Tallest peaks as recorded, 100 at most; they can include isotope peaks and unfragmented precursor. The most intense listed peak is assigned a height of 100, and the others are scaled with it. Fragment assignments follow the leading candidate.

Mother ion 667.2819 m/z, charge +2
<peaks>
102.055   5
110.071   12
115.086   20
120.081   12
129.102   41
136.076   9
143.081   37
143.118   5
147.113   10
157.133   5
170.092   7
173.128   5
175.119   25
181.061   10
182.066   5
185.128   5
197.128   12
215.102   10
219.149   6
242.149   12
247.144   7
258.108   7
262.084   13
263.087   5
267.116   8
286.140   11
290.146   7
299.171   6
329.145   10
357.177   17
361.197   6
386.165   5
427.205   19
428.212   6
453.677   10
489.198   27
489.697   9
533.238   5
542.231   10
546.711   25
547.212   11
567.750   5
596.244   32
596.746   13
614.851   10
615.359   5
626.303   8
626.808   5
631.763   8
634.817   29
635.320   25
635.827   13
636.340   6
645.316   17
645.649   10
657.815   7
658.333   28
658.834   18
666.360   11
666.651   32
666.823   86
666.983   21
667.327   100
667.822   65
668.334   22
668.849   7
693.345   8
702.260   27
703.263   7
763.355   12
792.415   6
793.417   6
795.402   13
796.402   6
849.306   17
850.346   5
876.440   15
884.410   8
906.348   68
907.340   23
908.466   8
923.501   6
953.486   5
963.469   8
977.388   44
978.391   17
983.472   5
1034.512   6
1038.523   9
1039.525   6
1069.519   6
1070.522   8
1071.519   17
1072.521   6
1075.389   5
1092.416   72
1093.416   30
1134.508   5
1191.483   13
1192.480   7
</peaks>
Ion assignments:
175.119  y1
290.146  y2
427.205  y3
542.231  y4
702.260  y5
906.348  y7
453.677  y7^2
977.388  y8
489.198  y8^2
1092.416  y9
546.711  y9^2
1191.483  y10
596.244  y10^2
631.763  y11^2
143.081  b2
242.149  b3
357.177  b4
1075.389  y9-NH3
115.086  a2
215.102  internal VD
286.140  internal AVD
110.071  Imm-H
120.081  Imm-F
428.212  y3 iso1
489.697  y8^2 iso1
547.212  y9^2 iso1
596.746  y10^2 iso1
703.263  y5 iso1
978.391  y8 iso1
1093.416  y9 iso1
1192.480  y10 iso1
Rank 1: AAVDAGFC[Carbamidomethyl]DHDR (secure)
Modified residues: carbamidomethylation on C8 | Monoisotopic mass: 1332.5517 Da | Error: -1.8 ppm | Matched intensity: 40% | Cleavages seen: 10 of 11 | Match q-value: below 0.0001 | Residues the ladder does not order: G6-F7
Likely interfering peptide: IANANGVSDGSISK/2 at m/z 666.84, with y1 147.113, b2 185.128, b3 299.171, y7 693.345, y10 963.469, y11 1034.512

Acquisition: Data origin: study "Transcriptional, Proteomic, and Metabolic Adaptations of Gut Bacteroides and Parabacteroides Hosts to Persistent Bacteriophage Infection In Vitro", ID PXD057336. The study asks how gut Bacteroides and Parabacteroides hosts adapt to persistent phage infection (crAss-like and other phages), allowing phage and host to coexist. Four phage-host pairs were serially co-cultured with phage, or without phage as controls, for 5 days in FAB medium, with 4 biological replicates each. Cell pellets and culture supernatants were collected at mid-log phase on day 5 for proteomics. Proteins were digested with trypsin. Instrument: Orbitrap Exploris 480, HCD.